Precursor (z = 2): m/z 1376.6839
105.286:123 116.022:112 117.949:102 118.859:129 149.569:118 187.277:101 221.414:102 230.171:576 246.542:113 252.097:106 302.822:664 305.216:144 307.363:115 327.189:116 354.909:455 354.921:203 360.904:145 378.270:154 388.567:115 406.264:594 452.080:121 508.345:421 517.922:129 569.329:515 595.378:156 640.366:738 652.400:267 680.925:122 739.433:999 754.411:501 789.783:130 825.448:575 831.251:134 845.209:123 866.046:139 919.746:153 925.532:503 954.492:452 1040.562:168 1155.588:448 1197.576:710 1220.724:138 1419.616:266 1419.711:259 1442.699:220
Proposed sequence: (+304.21)-TYANAEQDLASEDDSVSGSGK(+304.21)
Probability correct: 99%
Mods: a TMTpro tag on the N-terminus and a TMTpro tag on K21
Molecular formula: C102[13C]14H184N26[15N]4O46
Bonds covered: 15 of 20
Organism: Mus musculus
Measured neutral mass: 2751.353 Da
Stretches of unproven order: Q7-D8, A10-E12, S15-V16, G20-K21
Peak assignments:
105.286 123 ?
116.022 112 ?
117.949 102 ?
118.859 129 ?
149.569 118 ?
187.277 101 ?
221.414 102 ?
230.171 576 ?
246.542 113 ?
252.097 106 ?
302.822 664 ?
305.216 144 whole tag
307.363 115 ?
327.189 116 ?
354.909 455 ?
354.921 203 ?
360.904 145 ?
378.270 154 a1
388.567 115 ?
406.264 594 b1
452.080 121 ?
508.345 421 y2
517.922 129 ?
569.329 515 b2
595.378 156 y3
640.366 738 b3
652.400 267 y4
680.925 122 ?
739.433 999 y5
754.411 501 b4
789.783 130 ?
825.448 575 b5
831.251 134 ?
845.209 123 ?
866.046 139 ?
919.746 153 ?
925.532 503 y7
954.492 452 b6
1040.562 168 y8
1155.588 448 y9
1197.576 710 b8
1220.724 138 ?
1419.616 266 ?
1419.711 259 ?
1442.699 220 y12

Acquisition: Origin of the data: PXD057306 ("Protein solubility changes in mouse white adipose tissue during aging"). The biological source of the sample is Mus musculus. Experimental condition: run type: fraction series; material: white adipose tissue; fraction: basic pH reverse phase fraction 12. Protein digestion was performed with trypsin. The spectra come from Q Exactive HF, and fragmentation was by HCD.